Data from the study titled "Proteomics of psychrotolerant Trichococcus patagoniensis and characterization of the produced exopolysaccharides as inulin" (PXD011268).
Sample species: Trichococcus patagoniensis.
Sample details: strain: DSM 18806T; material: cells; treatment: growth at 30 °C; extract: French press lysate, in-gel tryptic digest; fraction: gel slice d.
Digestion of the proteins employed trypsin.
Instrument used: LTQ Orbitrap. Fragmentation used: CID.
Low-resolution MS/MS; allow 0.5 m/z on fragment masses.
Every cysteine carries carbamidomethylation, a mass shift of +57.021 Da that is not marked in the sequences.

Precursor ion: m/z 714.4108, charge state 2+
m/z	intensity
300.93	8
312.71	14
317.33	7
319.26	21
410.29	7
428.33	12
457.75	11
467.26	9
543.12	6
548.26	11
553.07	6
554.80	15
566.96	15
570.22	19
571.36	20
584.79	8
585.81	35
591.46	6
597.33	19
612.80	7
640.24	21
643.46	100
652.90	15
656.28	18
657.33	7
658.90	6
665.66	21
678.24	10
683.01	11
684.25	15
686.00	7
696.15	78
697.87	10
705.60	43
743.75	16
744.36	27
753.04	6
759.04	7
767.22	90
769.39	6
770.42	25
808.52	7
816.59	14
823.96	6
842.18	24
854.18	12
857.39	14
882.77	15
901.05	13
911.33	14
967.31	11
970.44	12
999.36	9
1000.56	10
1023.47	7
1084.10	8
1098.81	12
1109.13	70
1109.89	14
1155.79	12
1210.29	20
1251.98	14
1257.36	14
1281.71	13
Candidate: VAASEILTGPAVTAK
ID confidence: firm
Theoretical neutral mass: 1426.8031 Da
Precursor error: +2.7 ppm
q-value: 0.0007
Source protein: 6-phosphogluconate dehydrogenase, decarboxylating (C8U37_10721, A0A2T5ILF1)
Protein positions: 298-312
Taxon: Trichococcus patagoniensis
Ion assignments:
319.26  y3
543.12  a6
553.07  b6-H2O
571.36  b6
584.79  y12-H2O²⁺
643.46  y7
684.25  b7
705.60  parent-H2O²⁺
744.36  y8
767.22  b8-H2O
857.39  y9
970.44  y10
1281.71  b14